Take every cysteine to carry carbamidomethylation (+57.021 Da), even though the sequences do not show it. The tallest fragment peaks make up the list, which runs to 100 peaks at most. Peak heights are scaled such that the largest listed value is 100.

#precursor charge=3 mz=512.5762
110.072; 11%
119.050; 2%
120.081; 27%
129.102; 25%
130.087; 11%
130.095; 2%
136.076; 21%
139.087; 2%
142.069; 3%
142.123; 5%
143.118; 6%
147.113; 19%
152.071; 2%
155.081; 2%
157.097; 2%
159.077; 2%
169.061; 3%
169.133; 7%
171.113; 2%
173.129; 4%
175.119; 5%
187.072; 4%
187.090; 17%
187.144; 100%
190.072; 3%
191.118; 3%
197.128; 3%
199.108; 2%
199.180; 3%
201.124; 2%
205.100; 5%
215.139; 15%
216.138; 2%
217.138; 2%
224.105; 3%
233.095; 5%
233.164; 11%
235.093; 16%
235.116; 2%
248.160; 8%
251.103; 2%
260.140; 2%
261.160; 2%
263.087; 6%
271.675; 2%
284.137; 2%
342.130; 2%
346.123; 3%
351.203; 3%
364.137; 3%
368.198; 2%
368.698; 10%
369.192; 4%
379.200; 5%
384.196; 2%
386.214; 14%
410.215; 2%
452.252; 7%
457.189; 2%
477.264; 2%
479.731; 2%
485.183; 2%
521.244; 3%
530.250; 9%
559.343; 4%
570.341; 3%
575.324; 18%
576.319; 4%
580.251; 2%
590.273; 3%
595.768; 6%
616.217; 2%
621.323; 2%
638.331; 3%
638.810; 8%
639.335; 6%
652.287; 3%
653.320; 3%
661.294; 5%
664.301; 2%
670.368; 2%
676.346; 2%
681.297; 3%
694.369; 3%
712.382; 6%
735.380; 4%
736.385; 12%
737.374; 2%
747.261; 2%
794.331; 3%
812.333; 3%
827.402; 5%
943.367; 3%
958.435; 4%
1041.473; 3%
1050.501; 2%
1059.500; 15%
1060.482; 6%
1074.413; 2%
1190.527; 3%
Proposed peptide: TIMMTMDHPVMTK
Estimated probability: 99%
Modifications: none | Chemical formula: C64H110N16O19S4 | Monoisotopic mass: 1534.7016 Da | Intensity explained: 52% | Cleavages seen: 10 of 12 | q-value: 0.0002 | Neutral mass: 1534.707 Da | Stretches of unproven order: T1-I2, P9-V10
Peak labels: 147.113 (y1 +K); 248.160 (y2 +T); 379.200 (y3 +M); 575.324 (y5 +PV); 712.382 (y6 +H); 827.402 (y7 +D); 958.435 (y8 +M); 479.731 (y8^2+); 1059.500 (y9 +T); 530.250 (y9^2+); 1190.527 (y10 +M); 595.768 (y10^2+); 661.294 (y11^2+ +M); 215.139 (b2 +TI); 129.102 (y1-H2O); 130.087 (y1-NH3); 694.369 (y6-H2O); 1041.473 (y9-H2O); 521.244 (y9-H2O^2+); 652.287 (y11-H2O^2+); 197.128 (b2-H2O); 943.367 (b8-H2O); 187.144 (a2); 205.100 (MT-CO internal); 233.095 (MT internal); 235.093 (MM-CO internal); 263.087 (MM internal); 346.123 (MMT-H2O internal); 364.137 (MMT internal); 485.183 (TMDH internal); 110.072 (imm(H))
Probably mixed in: EGTPWTGFK, 2+, precursor 511.75. Ions: 187.072 (b2); 351.203 (y3); 452.252 (y4); 638.331 (y5); 735.380 (y6)

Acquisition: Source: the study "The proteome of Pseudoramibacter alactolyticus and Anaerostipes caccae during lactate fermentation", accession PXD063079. Species in the dataset: Anaerostipes caccae and Pseudoramibacter alactolyticus. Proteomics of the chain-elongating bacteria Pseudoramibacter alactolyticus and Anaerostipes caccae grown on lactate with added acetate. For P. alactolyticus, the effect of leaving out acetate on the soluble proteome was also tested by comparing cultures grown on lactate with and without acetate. Mid-exponential cell pellets lysed by bead beating in deoxycholate/B-PER, TCA precipitation, reduction/alkylation, trypsin digestion, C18 tip cleanup; label-free nanoLC-MS/MS on Q Exactive, C18, positive mode, Top10 DDA. Recorded for this sample: material: cells; time: mid-exponential phase. Protein cleavage by trypsin. Tandem mass spectra were obtained on Q Exactive by means of HCD fragmentation.